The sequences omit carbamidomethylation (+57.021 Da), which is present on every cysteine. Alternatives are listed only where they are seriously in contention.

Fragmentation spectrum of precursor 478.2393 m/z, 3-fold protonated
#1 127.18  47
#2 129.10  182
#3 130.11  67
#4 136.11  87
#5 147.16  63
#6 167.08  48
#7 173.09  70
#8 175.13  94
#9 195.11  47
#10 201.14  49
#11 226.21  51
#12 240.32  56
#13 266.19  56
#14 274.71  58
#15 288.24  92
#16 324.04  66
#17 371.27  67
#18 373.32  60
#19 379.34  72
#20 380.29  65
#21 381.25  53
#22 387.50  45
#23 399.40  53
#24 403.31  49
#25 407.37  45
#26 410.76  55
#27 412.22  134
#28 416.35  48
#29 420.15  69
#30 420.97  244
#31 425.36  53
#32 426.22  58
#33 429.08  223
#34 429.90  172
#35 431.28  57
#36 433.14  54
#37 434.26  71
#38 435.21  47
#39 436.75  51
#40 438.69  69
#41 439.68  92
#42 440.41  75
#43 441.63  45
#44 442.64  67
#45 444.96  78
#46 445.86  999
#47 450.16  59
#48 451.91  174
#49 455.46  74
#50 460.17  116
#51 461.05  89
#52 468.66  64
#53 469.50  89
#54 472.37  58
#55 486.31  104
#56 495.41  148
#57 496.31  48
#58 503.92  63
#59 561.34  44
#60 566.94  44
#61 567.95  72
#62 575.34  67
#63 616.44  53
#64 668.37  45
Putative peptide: T(+79.97)IS(+79.97)LIALICLR
P(correct): 55%
Neutral mass: 1431.696 Da
Ion assignments:
y1	175.13
y2	288.24
precursor-H3PO4(3+)	445.86
y8(2+)	486.31
y4	561.34

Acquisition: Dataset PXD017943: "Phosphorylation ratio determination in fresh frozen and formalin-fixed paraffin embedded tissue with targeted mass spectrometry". The material is from Homo sapiens. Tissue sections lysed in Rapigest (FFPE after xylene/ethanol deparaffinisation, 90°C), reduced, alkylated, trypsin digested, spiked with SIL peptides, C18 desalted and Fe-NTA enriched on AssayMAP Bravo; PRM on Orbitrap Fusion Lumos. The sample: material: fresh frozen brain tissue; clinical group: normal brain. Which instrument? Orbitrap Fusion Lumos. MS2 resolution: low (0.5 m/z tolerance).